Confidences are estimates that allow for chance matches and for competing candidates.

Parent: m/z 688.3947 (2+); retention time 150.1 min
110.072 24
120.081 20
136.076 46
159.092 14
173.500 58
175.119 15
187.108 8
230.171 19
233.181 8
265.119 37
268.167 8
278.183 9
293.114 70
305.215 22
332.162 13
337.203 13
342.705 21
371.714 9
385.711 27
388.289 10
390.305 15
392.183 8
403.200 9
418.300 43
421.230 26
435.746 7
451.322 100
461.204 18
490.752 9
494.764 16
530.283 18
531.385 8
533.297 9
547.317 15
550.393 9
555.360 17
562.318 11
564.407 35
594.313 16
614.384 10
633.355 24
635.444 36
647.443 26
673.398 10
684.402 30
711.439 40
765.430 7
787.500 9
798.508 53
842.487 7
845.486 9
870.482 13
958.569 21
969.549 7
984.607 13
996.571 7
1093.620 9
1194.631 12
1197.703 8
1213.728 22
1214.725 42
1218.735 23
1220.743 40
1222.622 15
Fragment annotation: [(136.08, "Y immonium"), (265.12, "a2"), (293.11, "b2"), (305.22, "whole tag"), (392.18, "b3"), (451.32, "y1"), (461.20, "b4-H2O"), (564.41, "y2"), (635.44, "y3"), (798.51, "y4"), (984.61, "y6")]
Shortlist:
  YEVSVYALK(+304.21) [confident]
Chemical formula: C59[13C]7H103N11[15N]2O18
Precursor mass error: +2.1 ppm
Share of listed intensity explained: 33%
Bonds covered: 6 of 8
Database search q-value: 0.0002
Protein's organism: Mus musculus
Measured neutral mass: 1374.775 Da
Order taken from the database: Y1-E2, S4-V5

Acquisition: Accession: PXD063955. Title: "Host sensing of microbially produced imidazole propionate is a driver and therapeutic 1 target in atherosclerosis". Organism: Mus musculus. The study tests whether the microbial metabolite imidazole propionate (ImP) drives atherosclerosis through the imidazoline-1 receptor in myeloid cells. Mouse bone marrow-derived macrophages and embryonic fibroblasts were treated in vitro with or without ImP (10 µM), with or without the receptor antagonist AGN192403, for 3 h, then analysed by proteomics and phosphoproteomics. Peptides were generated by digestion with trypsin. Instrument: Orbitrap Fusion (fragmentation by HCD).